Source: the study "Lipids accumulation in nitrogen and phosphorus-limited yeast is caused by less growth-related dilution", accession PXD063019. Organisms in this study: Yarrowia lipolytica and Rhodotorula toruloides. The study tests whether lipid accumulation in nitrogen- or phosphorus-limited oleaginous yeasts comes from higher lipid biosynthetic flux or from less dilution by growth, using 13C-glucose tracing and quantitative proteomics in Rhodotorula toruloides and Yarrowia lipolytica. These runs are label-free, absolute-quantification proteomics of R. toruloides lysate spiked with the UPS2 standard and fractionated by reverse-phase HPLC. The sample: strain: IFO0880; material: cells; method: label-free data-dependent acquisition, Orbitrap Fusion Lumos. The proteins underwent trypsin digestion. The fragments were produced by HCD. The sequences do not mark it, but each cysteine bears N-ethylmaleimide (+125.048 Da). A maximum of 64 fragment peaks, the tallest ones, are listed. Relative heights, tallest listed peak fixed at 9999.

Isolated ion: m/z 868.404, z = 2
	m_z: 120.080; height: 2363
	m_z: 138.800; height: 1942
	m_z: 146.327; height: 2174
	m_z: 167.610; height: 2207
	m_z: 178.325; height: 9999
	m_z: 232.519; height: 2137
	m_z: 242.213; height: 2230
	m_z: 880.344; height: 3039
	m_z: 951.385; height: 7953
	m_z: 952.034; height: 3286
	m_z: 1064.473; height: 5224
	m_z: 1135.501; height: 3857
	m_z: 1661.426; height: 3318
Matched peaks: {"immonium F": 120.080, "y8": 880.344, "y9": 951.385, "y10": 1064.473, "y11": 1135.501}
Candidate peptides:
* EGFGPLAIATDDEGSEK (confidence 0.90)
Modifications: none; Chemical formula: C74H114N18O30; Matched intensity: 45%; Cleavages seen: 4 of 16; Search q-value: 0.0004; Measured neutral mass: 1734.793 Da